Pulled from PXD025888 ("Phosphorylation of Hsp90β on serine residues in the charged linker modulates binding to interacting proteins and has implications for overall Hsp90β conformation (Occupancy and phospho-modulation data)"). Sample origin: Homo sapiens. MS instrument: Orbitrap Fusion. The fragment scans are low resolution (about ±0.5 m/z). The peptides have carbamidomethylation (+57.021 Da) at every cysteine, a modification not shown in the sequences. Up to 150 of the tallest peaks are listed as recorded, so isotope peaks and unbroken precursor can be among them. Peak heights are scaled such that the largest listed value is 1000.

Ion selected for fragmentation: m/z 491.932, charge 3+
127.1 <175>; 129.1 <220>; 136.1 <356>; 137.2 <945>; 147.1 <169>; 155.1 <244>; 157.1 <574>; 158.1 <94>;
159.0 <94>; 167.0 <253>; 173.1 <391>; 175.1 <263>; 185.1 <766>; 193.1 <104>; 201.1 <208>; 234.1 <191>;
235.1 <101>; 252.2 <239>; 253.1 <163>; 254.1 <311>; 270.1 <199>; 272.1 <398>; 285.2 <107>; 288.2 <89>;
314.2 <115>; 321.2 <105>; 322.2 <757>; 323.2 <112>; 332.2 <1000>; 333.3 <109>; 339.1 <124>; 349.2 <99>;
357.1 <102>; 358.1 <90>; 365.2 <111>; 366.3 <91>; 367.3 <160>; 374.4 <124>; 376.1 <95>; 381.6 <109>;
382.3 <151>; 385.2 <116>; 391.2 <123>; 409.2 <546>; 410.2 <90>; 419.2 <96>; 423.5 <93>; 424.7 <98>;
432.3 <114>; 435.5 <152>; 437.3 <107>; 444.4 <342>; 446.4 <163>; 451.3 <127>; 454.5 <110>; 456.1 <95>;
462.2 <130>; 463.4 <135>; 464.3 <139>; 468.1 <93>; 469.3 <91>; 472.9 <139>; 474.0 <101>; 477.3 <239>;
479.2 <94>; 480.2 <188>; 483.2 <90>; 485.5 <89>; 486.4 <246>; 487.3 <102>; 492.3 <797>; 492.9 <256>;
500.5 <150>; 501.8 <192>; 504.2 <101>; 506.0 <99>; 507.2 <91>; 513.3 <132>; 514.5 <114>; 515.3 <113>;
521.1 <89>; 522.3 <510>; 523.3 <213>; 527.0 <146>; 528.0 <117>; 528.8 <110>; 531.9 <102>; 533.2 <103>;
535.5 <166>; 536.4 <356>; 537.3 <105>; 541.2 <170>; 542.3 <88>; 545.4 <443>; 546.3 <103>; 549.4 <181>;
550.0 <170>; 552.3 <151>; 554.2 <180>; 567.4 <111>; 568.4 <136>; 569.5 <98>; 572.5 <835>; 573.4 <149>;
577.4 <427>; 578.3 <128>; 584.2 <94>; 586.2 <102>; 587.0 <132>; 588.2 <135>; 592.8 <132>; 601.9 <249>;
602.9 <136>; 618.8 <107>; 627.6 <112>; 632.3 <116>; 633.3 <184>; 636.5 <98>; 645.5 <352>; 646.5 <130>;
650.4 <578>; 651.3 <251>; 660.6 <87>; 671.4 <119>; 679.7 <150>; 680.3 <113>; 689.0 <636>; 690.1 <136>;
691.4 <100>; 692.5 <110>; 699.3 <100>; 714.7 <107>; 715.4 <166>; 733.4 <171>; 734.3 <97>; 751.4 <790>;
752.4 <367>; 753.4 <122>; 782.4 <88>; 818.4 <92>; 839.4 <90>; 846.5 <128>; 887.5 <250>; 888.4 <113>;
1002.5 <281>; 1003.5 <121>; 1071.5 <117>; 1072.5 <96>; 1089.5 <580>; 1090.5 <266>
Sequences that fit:
- PSSLSDK[Label:13C(6)15N(2)]TQLHSR[Label:13C(6)15N(4)]: 99%
Calculated monoisotopic mass: 1472.7702 Da
Protein: Fermitin family homolog 3 (FERMT3, Q86UX7)
What each peak is: 409.2 -> y3; 522.3 -> y4; 650.4 -> y5; 751.4 -> y6; 887.5 -> y7; 444.4 -> y7++; 1002.5 -> y8; 501.8 -> y8++; 1089.5 -> y9; 545.4 -> y9++; 689.0 -> y12++; 385.2 -> b4; 391.2 -> y3-H2O; 632.3 -> y5-H2O; 633.3 -> y5-NH3; 157.1 -> a2; 167.0 -> b2-H2O or y1-H2O; 185.1 -> y1 or b2; 254.1 -> b3-H2O or y2-H2O; 272.1 -> y2 or b3; 601.9 -> y10++ or b11++; 645.5 -> y11++ or b12++; 410.2 -> y3 iso1; 523.3 -> y4 iso1; 651.3 -> y5 iso1; 752.4 -> y6 iso1; 888.4 -> y7 iso1; 1003.5 -> y8 iso1; 1090.5 -> y9 iso1